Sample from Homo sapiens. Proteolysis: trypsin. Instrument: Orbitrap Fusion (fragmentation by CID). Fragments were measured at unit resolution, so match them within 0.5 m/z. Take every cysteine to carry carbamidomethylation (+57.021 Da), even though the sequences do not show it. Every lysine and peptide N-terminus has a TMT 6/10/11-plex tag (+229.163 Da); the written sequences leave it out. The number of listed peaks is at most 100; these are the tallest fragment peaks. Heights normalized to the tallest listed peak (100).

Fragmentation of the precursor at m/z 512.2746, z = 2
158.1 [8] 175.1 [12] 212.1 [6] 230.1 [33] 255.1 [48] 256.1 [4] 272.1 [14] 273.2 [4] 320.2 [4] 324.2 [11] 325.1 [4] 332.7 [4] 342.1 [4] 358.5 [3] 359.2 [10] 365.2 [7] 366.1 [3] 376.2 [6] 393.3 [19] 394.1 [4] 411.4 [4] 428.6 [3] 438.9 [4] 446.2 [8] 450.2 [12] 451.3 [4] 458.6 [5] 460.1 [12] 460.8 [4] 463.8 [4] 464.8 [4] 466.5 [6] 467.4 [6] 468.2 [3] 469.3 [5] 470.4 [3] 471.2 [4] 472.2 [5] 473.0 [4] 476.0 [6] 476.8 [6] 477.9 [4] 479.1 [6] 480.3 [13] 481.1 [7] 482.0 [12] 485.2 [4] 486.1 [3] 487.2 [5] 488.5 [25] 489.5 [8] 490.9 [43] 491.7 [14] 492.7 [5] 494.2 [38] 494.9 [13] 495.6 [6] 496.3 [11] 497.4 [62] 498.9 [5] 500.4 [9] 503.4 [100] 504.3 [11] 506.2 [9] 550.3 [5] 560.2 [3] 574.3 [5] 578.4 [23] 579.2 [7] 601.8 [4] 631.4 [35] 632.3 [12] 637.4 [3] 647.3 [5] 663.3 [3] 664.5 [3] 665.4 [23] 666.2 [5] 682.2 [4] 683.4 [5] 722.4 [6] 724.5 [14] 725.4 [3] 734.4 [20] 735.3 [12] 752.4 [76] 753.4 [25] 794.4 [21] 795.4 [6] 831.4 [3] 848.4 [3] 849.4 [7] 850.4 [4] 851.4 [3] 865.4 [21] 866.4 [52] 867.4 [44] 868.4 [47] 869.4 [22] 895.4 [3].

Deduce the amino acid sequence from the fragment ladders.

Given a precursor m/z of 512.2746 and a charge of 2+, the neutral mass equals 1022.535 Da.

With water plus a proton (19.018) as the starting point, the y ladder from the C-terminus reads:
y1 175.1: +156.1 = R
y2 272.1: +97.0 = P
y3 359.2: +87.1 = S
y4 446.2: +87.0 = S
y5 574.3: +128.1 = Q
y6 631.4: +57.1 = G
The whole peptide (MH+) lies 392.1 above the last y ion, matching Y with the terminal +229.16

b ladder (N-terminus first), start = proton (1.007):
b1 393.3: +392.3 = Y with the terminal +229.16
b2 450.2: +56.9 = G
b3 578.4: +128.2 = Q
b4 665.4: +87.0 = S
b5 752.4: +87.0 = S
b6 849.4: +97.0 = P
From: last b ion; to: whole peptide (MH+ - H2O); difference: 156.1 = R

Calculated mass 1022.535 Da; matched peptide YGQSSPR.

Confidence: confident, 99%
Interpreted peaks:
175.1,y1+
272.1,y2+
359.2,y3+
446.2,y4+
574.3,y5+
631.4,y6+
393.3,b1+
450.2,b2+
578.4,b3+
665.4,b4+
752.4,b5+
849.4,b6+
158.1,y1-NH3+
560.2,b3-H2O+
647.3,b4-H2O+
734.4,b5-H2O+
831.4,b6-H2O+
365.2,a1+
550.3,a3+
724.5,a5+
503.4,prec-H2O++
394.1,b1+ isotope
451.3,b2+ isotope
579.2,b3+ isotope
632.3,y6+ isotope
666.2,b4+ isotope
735.3,b5-H2O+ isotope
753.4,b5+ isotope
850.4,b6+ isotope